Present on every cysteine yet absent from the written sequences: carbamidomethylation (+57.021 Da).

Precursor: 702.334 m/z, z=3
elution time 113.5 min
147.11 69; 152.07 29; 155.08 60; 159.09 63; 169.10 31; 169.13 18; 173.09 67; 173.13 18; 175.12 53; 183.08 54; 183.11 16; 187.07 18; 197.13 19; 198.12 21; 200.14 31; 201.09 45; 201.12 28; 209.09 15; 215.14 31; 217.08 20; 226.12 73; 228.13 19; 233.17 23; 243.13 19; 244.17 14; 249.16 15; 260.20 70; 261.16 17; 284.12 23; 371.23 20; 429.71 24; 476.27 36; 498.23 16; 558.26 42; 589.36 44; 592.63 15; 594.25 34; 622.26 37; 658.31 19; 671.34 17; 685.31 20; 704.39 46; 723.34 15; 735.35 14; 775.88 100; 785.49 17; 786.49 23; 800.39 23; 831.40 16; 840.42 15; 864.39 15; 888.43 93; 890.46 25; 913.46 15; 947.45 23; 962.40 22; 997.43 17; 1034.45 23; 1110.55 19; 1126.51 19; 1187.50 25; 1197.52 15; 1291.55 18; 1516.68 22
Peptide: EAEPQPRDEYWDLSELK [very high]
Mods: none
Formula: C93H137N23O33
Monoisotopic mass: 2103.9749 Da
Explained intensity: 55%
Bonds covered: 9 of 16
Neutral mass: 2103.980 Da
Identified fragments: y1 at 147.11 | immonium W at 159.09 | a2 at 173.09 | internal LS-CO at 173.13 | b2-H2O at 183.08 | internal LS-H2O at 183.11 | internal PQ-CO at 198.12 | b2 at 201.09 | internal LS at 201.12 | internal EL-CO at 215.14 | internal SE at 217.08 | internal PQ at 226.12 | internal EL at 243.13 | y2 at 260.20 | y3-H2O at 371.23 | y4 at 476.27 | internal PRDE at 498.23 | y5 at 589.36 | y14(3+) at 592.63 | y6 at 704.39 | internal PQPRDE at 723.34 | y12(2+) at 775.88 | y13-NH3(2+) at 831.40 | y14(2+) at 888.43 | y7 at 890.46 | b9-H2O at 1034.45 | b10-H2O at 1197.52

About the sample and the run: The study covers Caenorhabditis elegans and Homo sapiens. Cleaved with trypsin. Instrument used: Q Exactive HF. Fragmentation used: HCD.